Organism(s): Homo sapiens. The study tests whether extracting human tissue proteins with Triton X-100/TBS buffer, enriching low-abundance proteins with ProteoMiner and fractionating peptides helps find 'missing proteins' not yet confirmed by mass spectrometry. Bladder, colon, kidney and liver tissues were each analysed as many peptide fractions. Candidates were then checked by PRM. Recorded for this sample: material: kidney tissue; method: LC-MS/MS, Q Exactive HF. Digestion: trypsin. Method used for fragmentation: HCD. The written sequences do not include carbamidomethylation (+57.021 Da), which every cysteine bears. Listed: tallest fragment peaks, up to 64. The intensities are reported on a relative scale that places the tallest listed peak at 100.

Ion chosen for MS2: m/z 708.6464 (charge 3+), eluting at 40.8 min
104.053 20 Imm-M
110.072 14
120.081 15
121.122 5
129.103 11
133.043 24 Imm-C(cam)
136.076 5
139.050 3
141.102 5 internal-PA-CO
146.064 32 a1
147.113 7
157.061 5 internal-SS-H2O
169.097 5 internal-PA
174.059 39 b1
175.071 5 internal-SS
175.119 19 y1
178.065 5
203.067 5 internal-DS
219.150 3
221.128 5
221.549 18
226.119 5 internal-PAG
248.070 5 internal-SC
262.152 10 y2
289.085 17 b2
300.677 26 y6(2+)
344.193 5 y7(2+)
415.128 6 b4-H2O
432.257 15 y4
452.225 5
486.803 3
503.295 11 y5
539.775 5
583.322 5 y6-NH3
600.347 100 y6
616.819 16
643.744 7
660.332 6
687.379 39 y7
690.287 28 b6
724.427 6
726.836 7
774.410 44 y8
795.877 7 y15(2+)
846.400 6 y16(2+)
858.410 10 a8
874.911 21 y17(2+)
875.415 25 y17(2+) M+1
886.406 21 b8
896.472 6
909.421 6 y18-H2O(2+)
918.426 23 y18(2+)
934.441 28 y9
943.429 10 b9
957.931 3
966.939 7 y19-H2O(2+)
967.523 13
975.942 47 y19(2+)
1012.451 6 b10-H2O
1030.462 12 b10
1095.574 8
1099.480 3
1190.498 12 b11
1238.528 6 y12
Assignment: [Acetyl]-MDSGTRPVGSCCSSPAGLSR
ID confidence: confident, 99%
Competing matches: none
Error: -1.0 ppm; From protein: GTP-binding protein Rit1 (RIT1, Q92963); Measured neutral mass: 2122.917 Da; Order taken from the database: P7-V8, G17-L18